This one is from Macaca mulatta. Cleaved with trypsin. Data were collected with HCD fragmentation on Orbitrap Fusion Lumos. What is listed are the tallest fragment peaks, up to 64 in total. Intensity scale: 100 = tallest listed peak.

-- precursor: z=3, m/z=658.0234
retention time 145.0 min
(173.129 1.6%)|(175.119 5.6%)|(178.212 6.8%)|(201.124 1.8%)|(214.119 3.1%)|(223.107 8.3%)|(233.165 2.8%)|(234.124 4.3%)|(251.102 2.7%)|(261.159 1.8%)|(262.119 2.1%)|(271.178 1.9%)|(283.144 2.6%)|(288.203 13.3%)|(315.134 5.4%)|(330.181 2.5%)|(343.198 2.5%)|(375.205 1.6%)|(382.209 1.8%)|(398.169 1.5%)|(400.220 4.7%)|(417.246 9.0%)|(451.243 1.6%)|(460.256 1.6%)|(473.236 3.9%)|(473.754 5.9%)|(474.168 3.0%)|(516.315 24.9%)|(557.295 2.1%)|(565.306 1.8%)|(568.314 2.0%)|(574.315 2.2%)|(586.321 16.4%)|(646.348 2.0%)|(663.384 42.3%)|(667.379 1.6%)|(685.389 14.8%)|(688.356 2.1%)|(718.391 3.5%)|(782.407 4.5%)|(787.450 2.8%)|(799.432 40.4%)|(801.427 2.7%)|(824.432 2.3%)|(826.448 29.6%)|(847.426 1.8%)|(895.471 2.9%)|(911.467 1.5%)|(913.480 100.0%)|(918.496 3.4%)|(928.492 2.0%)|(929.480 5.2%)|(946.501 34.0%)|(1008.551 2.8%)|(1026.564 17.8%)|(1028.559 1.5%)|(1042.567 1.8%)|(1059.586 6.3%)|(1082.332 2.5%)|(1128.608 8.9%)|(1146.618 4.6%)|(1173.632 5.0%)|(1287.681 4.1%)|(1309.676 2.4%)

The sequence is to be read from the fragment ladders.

The precursor at m/z 658.0234, charge 3+, has a neutral mass of 1971.048 Da.

The y series goes from the C-terminus, and its starting value is water plus a proton (19.018):
y1 175.119: +156.101 = R
y2 288.203: +113.084 = L/I
y3 417.246: +129.043 = E
y4 516.315: +99.069 = V
y5 663.384: +147.069 = F
y6 826.448: +163.064 = Y
y7 913.480: +87.032 = S
y8 1026.564: +113.084 = L/I
y9 1173.632: +147.068 = F
y10 1287.681: +114.049 = N
Last y ion to MH+: 684.37 = a gap, not read here

Beginning at a proton (1.007), read the b ions from the N-terminus:
b? 473.236: +472.229 = a gap, not read here
b? 586.321: +113.085 = L/I
b? 685.389: +99.068 = V
b? 799.432: +114.043 = N
b? 946.501: +147.069 = F
b? 1059.586: +113.085 = L/I
b? 1146.618: +87.032 = S
b? 1309.676: +163.058 = Y

These singly charged ions give only part of the sequence: [472.229]LVNFLSYFVELR. L is written for L/I.

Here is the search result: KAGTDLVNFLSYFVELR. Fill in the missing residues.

472.229 = KAGTD (calculated 472.228)
Peptide mass: 1971.047 Da (calculated).

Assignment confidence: 99%
Peak identities: {"y1": 175.119, "y2": 288.203, "y3": 417.246, "y4": 516.315, "y5": 663.384, "y6": 826.448, "y7": 913.480, "y8": 1026.564, "y9": 1173.632, "y10": 1287.681, "b5": 473.236, "b6": 586.321, "b7": 685.389, "b7 2+": 343.198, "b8": 799.432, "b8 2+": 400.220, "b9": 946.501, "b9 2+": 473.754, "b10": 1059.586, "b11": 1146.618, "b12": 1309.676, "y2-NH3": 271.178, "y7-H2O": 895.471, "y8-H2O": 1008.551, "b6-H2O": 568.314, "b7-H2O": 667.379, "b8-NH3": 782.407, "b9-H2O": 928.492, "b9-NH3": 929.480, "b10-NH3": 1042.567, "b11-H2O": 1128.608, "int. LS-CO": 173.129, "int. LS": 201.124, "int. VN": 214.119, "int. SY-CO": 223.107, "int. FL-CO": 233.165, "int. NF-CO": 234.124, "int. SY": 251.102, "int. FL": 261.159, "int. NF": 262.119, "int. NFL": 375.205, "int. SYF": 398.169}